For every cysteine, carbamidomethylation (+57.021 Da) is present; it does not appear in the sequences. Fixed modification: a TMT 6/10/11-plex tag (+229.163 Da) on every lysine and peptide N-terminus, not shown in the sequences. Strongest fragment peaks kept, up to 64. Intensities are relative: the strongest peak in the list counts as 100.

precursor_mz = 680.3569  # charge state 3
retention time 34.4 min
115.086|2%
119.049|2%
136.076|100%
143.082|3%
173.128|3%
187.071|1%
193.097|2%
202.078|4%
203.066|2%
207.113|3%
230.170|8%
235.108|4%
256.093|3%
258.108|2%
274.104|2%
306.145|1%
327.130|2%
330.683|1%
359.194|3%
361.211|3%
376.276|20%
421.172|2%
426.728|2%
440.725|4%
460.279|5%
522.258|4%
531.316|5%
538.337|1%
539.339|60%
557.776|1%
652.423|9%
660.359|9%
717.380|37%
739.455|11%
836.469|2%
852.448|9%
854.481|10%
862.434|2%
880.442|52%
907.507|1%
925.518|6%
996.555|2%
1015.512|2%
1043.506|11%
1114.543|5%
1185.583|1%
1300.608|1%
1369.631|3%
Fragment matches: 376.28 -> y1 +K; 539.34 -> y2 +Y; 652.42 -> y3 +I; 739.46 -> y4 +S; 854.48 -> y5 +D; 925.52 -> y6 +A; 996.56 -> y7 +A; 361.21 -> b1 +M; 460.28 -> b2 +V; 531.32 -> b3 +A; 660.36 -> b4 +E; 717.38 -> b5 +G; 880.44 -> b6 +Y; 1043.51 -> b7 +Y; 1114.54 -> b8 +A; 1185.58 -> b9 +A; 1300.61 -> b10 +D; 836.47 -> y5-H2O; 907.51 -> y6-H2O; 862.43 -> b6-H2O; 1369.63 -> b11-H2O; 852.45 -> a6; 1015.51 -> a7; 115.09 -> int AA-CO; 143.08 -> int AA; 187.07 -> int EG; 203.07 -> int DS; 207.11 -> int YA-CO; 235.11 -> int YA; 256.09 -> int ADS-H2O; 258.11 -> int AEG; 274.10 -> int ADS; 306.15 -> int YAA; 421.17 -> int AEGY; 136.08 -> imm. Y; 230.17 -> cleaved tag
Candidate: MVAEGYYAADSIYK
Certainty: 99%
Close rivals: nothing close
Modified residues: only the fixed ones; Chemical formula: C88[13C]8H145N17[15N]2O27S; Matched intensity: 93%; Cleavages seen: 13 of 13; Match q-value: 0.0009; Specificity: one end was not made by the enzyme

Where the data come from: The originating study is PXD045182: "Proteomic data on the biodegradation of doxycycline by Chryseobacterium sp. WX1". In terms of species, the sample is from Chryseobacterium sp. P567. Sample conditions: strain: WX1; material: cells; time: 24 h; medium: doxycycline degradation medium. Peptides were produced with trypsin as the protease. Spectra from Orbitrap Exploris 480, fragmentation method HCD.